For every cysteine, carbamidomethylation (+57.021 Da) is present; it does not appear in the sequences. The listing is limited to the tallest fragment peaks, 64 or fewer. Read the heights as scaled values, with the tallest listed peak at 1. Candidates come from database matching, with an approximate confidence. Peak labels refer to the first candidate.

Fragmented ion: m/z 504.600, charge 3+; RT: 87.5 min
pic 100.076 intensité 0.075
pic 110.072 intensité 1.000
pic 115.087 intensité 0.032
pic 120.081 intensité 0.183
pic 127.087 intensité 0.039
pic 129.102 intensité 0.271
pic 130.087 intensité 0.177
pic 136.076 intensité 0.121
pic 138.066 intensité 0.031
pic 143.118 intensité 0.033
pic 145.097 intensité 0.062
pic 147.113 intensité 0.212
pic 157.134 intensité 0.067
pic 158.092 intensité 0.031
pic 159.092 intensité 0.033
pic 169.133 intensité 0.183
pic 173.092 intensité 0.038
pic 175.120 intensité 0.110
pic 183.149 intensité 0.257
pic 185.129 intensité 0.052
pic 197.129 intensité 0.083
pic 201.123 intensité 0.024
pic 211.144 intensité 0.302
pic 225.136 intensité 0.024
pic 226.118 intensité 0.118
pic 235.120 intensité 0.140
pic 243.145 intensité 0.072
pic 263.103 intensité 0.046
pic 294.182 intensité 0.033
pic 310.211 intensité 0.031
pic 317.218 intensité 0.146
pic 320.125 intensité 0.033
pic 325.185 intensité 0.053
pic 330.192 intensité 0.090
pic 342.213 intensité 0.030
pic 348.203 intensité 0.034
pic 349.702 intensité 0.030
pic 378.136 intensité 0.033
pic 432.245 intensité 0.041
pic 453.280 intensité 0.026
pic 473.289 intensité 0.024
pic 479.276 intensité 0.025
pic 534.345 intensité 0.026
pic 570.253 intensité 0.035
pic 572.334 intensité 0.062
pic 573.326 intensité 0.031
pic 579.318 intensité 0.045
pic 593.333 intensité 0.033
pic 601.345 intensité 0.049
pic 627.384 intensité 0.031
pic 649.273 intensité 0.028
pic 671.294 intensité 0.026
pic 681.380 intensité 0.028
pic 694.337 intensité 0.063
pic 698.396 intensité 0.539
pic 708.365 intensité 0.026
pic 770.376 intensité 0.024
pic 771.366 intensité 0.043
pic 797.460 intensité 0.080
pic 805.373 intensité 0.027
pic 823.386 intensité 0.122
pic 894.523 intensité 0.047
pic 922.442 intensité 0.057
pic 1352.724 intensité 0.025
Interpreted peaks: imm H = 110.072, imm F = 120.081, y_1-H2O = 129.102, y_1-NH3 = 130.087, y_1 = 147.113, int(PI-CO) = 183.149, int(PI) = 211.144, b_2 = 235.120, int(NK) = 243.145, int(DF) = 263.103, y_3 = 317.218, int(FDG) = 320.125, int(PIN) = 325.185, b_3-H2O = 330.192, int(NKV) = 342.213, b_3 = 348.203, y_4 = 432.245, int(PINK) = 453.280, b_5-H2O = 572.334, b_5-NH3 = 573.326, y_5 = 579.318, y_6 = 694.337, y_7-H2O = 805.373, y_7 = 823.386, y_8 = 922.442
Potential peptides:
  HPINKVEDFDGLK	0.99
Explained intensity: 60%; Cleavages seen: 9 of 12; Protein: TRAP transporter solute receptor, DctP family (L490_1293, A0ABR4R806); Residues whose order the peaks leave open: H1-P2, N4-K5, G11-L12

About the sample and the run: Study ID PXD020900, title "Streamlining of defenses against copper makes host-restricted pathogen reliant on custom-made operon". The biological material was derived from Bordetella bronchiseptica. Sample conditions: material: cells; medium: Stainer-Scholte medium. The enzyme used for digestion was trypsin. What were the spectra measured on? Q Exactive.